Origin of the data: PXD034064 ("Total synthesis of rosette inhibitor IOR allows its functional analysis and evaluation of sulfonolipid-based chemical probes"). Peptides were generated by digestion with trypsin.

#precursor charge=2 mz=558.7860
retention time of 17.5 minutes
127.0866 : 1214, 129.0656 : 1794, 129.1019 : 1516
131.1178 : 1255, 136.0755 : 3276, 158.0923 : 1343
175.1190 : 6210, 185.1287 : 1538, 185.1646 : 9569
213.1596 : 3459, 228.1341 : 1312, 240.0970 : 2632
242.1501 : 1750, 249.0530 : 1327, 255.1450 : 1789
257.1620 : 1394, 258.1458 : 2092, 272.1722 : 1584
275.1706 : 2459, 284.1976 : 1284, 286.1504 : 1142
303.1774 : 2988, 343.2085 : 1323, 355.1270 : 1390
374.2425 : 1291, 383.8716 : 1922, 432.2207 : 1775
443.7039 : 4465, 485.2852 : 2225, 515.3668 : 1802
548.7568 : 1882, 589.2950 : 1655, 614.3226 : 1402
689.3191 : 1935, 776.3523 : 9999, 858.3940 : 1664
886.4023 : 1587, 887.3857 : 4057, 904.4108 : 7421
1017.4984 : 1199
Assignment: VLQSEQEQR
Reliability: 99%
Monoisotopic mass: 1115.5571 Da | Precursor mass error: +0.3 ppm | Matched intensity: 58% | Bond coverage: 7 of 8 | From protein: Nuclear pore complex protein (PTSG_05584, F2UBM3) | Position in protein: 869-877 | Species: Salpingoeca rosetta | Measured neutral mass: 1115.557 Da
Fragment ions: 158.0923 -> y1-NH3, 175.1190 -> y1, 185.1646 -> a2, 213.1596 -> b2, 242.1501 -> int LQ, 286.1504 -> y2-NH3, 303.1774 -> y2, 432.2207 -> y3, 443.7039 -> y7-H2O^2+, 689.3191 -> y5, 776.3523 -> y6, 886.4023 -> y7-H2O, 887.3857 -> y7-NH3, 904.4108 -> y7, 1017.4984 -> y8
Likely also present: QQDEEAAAPR (2+), giving 272.1722 -> y2, 343.2085 -> y3, 485.2852 -> y5, 614.3226 -> y6, 858.3940 -> y8